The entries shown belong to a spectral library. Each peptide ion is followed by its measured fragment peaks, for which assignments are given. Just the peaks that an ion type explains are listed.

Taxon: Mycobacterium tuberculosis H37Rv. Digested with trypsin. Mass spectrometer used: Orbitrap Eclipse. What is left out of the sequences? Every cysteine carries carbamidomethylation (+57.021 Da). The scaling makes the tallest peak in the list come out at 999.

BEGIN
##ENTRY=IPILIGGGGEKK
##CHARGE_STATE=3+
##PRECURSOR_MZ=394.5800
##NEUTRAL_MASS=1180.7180
# m/e,INTENSITY,assignment
129.102,781,y(1)-H2O
130.086,93,y(1)-NH3
147.113,151,y(1)
183.150,881,a(2)
211.144,630,b(2)
259.651,137,y(5)²⁺
275.209,219,y(2)
288.163,127,y(6)²⁺
316.672,67,y(7)²⁺
324.230,449,b(3)
373.210,94,y(8)²⁺
437.311,116,b(4)
461.275,99,y(4)
494.339,66,internal PILIG
518.299,132,y(5)
575.321,199,y(6)
632.341,999,y(7)
745.428,417,y(8)
858.512,358,y(9)
END
Match probability: 99%

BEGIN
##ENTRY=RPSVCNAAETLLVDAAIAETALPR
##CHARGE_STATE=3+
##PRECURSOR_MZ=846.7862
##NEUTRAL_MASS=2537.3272
# m/e,INTENSITY,assignment
175.119,211,y(1)
185.165,70,internal LV-CO
201.087,56,internal AE
213.160,74,internal LV
255.145,114,y(2)-NH3
258.109,76,internal DAA
272.172,811,y(2)
328.188,100,internal LVD
357.177,106,internal VDAA
385.257,549,y(3)
393.190,99,b(7)²⁺
428.710,112,b(8)²⁺
456.294,198,y(4)
493.231,179,b(9)²⁺
534.750,807,b(10)-H2O²⁺
543.755,718,b(10)²⁺
557.341,316,y(5)
591.292,718,b(11)-H2O²⁺
600.297,476,b(5)
647.837,76,b(12)-H2O²⁺
656.839,600,b(12)²⁺
686.384,589,y(6)
706.371,302,b(13)²⁺
714.336,82,b(6)
739.417,70,y(7)-H2O
757.421,999,y(7)
763.887,290,b(14)²⁺
785.376,211,b(7)
799.409,231,b(15)²⁺
834.925,263,b(16)²⁺
856.414,249,b(8)
870.504,721,y(8)
941.542,617,y(9)
985.455,274,b(9)
1012.578,350,y(10)
1068.494,328,b(10)-H2O
1086.500,335,b(10)
1127.606,774,y(11)
1171.588,80,a(11)
1199.586,395,b(11)
1226.676,437,y(12)
1312.670,236,b(12)
1339.760,189,y(13)
END
Match probability: 99%